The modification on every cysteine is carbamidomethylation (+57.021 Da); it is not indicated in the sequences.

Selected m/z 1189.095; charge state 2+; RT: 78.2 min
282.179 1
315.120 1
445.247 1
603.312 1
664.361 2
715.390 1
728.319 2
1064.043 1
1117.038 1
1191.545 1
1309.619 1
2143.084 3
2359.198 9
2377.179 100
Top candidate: YAPIAFSPTGTPTAFGNVHSVDK 0.60 / something unlisted 0.40
Measured neutral mass: 2376.175 Da
Fragment ions: b_4 445.247 | y_21 2143.084 | parent 2377.179

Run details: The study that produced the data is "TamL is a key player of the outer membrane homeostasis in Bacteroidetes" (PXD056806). Species of origin: Flavobacterium johnsoniae. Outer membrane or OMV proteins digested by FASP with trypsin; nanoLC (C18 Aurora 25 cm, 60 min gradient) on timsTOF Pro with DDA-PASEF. Recorded for this sample: medium: CYE medium. Digest: trypsin. The experiment used timsTOF Pro as its mass spectrometer.